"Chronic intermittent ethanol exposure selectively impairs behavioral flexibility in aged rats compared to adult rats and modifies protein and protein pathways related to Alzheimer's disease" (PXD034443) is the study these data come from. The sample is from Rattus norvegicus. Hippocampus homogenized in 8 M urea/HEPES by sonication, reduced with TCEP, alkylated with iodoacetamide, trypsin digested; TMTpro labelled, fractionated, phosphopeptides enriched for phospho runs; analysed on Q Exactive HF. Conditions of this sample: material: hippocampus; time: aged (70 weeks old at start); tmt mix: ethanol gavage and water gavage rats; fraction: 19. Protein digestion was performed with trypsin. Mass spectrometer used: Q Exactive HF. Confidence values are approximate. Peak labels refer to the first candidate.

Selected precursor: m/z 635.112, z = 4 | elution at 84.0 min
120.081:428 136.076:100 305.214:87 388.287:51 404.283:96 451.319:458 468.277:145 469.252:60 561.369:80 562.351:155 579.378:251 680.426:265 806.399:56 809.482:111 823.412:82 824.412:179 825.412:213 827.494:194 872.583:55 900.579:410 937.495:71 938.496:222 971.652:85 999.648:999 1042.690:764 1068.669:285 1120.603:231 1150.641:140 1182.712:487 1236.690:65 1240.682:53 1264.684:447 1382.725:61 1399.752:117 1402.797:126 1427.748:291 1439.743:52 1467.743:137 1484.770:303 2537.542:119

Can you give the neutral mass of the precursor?
M = (m/z − 1.00728) × 4 = 2536.419 Da.

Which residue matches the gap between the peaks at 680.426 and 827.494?
The spacing of 147.068 matches phenylalanine (F), whose residue mass is 147.068.

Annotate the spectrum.
120.081: immonium F; 136.076: immonium Y; 305.214: tag ion; 451.319: y1; 468.277: b1; 561.369: y2-H2O; 562.351: y2-NH3; 579.378: y2; 680.426: y3; 809.482: y4-H2O; 827.494: y4; 872.583: a2; 900.579: b2; 971.652: a3; 999.648: b3; 1150.641: b4; 1236.690: a5; 1264.684: b5; 1399.752: a6; 1427.748: b6; 1467.743: b7-NH3; 1484.770: b7

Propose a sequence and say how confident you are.
(+304.21)-YK(+304.21)VC(+47.98)NYGLIFTQK(+304.21)
How sure: 0.90
Other contenders: none found

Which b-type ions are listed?
b1, b2, b3, b4, b5, b6 and b7.

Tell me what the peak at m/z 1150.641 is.
At m/z 1150.641: b4, corresponding to the first 4 residues (YKVC), charge 1+.